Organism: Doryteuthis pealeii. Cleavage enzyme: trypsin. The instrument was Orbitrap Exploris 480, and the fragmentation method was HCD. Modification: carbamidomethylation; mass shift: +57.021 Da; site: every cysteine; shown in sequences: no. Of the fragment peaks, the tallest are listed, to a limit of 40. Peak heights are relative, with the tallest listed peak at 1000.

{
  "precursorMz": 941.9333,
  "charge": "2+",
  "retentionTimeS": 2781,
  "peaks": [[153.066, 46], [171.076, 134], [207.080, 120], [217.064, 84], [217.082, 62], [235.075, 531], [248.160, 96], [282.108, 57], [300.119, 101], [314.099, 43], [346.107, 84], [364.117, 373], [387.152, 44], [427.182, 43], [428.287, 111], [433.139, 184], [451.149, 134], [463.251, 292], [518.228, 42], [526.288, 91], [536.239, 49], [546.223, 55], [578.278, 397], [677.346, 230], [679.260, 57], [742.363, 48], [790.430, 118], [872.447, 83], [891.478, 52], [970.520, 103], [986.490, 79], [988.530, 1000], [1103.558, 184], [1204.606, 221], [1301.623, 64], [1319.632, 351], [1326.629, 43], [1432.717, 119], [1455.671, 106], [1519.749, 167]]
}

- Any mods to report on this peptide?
  Yes, the peptide carries oxidation on M1 and deamidation on N13.

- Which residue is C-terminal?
  Lysine [K].

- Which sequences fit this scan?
  M[+15.9949]SESLDTDPTLVN[+0.9840]SQTK, probability 98%

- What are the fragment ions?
  y9: 988.530
b2: 235.075
y5: 578.278
b3: 364.117
y12: 1319.632
y4: 463.251
y6: 677.346
y11: 1204.606
y10: 1103.558
b4-18: 433.139
y14: 1519.749
b4: 451.149
b2-64: 171.076
a2: 207.080
y13: 1432.717
y7: 790.430
y9-18: 970.520
b3-64: 300.119
y2: 248.160
internal-PTLVN[+0.9840]: 526.288
b2-18: 217.064
b3-18: 346.107
y12-18: 1301.623
internal-SE: 217.082
b6: 679.260
b5-18: 546.223
y8: 891.478
b4-64: 387.152

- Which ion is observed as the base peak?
  m/z 988.530 is y9: the last 9 residues (PTLVNSQTK), charge 1+.

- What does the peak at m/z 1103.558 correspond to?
  m/z 1103.558 is y10: the last 10 residues (DPTLVNSQTK), charge 1+.